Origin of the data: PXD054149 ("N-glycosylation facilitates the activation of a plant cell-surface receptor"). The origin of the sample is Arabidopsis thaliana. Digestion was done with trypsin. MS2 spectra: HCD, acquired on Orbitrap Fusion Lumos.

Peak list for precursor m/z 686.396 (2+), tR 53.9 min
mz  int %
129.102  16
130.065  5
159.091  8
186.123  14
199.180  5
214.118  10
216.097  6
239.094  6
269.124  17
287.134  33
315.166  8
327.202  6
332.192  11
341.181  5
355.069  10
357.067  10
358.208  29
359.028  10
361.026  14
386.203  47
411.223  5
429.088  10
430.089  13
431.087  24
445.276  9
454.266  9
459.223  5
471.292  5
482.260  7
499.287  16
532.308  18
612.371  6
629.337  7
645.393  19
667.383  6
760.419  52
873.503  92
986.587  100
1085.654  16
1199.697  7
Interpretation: ATNVLLDLSLNAK
ID confidence: 0.99
Mods: none
Monoisotopic mass: 1370.7769 Da
Cleavages seen: 9 of 12
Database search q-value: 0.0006
Annotated peaks: y1-H2O (129.10), internal-NV-CO (186.12), internal-NV (214.12), internal-TN (216.10), b3-H2O (269.12), b3 (287.13), y3-NH3 (315.17), internal-NVL (327.20), y3 (332.19), a4 (358.21), b4 (386.20), y4 (445.28), a5 (471.29), b5-NH3 (482.26), b5 (499.29), y5 (532.31), b6 (612.37), y6 (645.39), y7 (760.42), y8 (873.50), y9 (986.59), y10 (1085.65), y11 (1199.70)